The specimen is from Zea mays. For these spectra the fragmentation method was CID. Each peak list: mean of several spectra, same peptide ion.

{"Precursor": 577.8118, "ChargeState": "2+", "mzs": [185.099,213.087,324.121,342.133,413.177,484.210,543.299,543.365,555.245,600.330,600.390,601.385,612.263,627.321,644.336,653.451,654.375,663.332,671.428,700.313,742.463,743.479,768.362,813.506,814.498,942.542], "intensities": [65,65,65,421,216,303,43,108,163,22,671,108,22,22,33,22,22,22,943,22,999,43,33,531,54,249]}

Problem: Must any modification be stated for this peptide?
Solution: Modifications to report: none.

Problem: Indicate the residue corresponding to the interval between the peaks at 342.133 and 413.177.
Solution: Observed 71.044, residue mass 71.037, matched to alanine (A).

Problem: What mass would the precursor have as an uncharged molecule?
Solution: The calculation (m/z − 1.00728) × 2 returns 1153.609 Da.

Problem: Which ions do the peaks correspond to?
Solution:
543.37: y5
600.39: y6
671.43: y7
742.46: y8
813.51: y9
942.54: y10
213.09: b2
342.13: b3
413.18: b4
484.21: b5
555.25: b6
612.26: b7
768.36: b9
324.12: b3-H2O
601.39: y6 13C
743.48: y8 13C
814.50: y9 13C

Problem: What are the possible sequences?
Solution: DPEAAAGGVVLR (confidence 99%)

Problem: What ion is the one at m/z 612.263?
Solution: Ion b7 is the peak at m/z 612.263: the first 7 residues (DPEAAAG), charge 1+.

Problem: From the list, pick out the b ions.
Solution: b2, b3, b4, b5, b6, b7 and b9.

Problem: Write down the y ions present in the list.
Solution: y5, y6, y7, y8, y9 and y10.

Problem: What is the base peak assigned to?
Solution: Ion: y8. m/z: 742.463. Corresponds to the last 8 residues (AAGGVVLR), charge 1+.